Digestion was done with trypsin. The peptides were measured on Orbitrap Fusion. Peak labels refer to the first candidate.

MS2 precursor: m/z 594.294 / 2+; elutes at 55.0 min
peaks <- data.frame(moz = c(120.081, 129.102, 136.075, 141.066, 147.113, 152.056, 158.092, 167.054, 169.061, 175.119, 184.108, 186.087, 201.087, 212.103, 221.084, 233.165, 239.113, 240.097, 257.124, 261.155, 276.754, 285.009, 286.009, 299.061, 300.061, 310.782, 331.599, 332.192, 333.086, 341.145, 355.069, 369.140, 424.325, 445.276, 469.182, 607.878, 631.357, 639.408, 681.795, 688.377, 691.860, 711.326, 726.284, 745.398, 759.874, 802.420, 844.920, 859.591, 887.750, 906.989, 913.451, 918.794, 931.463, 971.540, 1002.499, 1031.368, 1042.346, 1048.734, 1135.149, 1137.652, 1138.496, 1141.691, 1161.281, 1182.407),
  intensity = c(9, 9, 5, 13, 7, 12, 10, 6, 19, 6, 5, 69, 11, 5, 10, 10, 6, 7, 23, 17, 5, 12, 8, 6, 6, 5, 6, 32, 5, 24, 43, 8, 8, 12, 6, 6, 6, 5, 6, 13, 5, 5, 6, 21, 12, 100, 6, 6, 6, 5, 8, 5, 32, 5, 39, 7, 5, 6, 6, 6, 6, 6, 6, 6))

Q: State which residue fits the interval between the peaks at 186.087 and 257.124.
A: Observed difference: 71.037. Matching residue: alanine (A). Residue mass: 71.037.

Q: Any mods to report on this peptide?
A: No modification to report.

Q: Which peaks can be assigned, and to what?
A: 147.113 (y1); 261.155 (y3); 332.192 (y4); 445.276 (y5); 631.357 (y6); 688.377 (y7); 745.398 (y8); 802.420 (y9); 931.463 (y10); 1002.499 (y11); 186.087 (b2); 257.124 (b3); 129.102 (y1-18); 913.451 (y10-18); 169.061 (b2-17); 239.113 (b3-18); 240.097 (b3-17); 369.140 (b4-17); 726.284 (b8-17); 158.092 (a2); 201.087 (AE internal)

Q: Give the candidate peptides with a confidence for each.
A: ANAEGGGWLAGGK - 99%

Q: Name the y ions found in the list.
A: y1, y3, y4, y5, y6, y7, y8, y9, y10 and y11.

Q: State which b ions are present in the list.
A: b2 and b3.

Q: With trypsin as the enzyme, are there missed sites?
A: There are none.

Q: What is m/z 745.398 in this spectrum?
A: Ion: y8. m/z: 745.398. Corresponds to the last 8 residues (GGWLAGGK), charge 1+.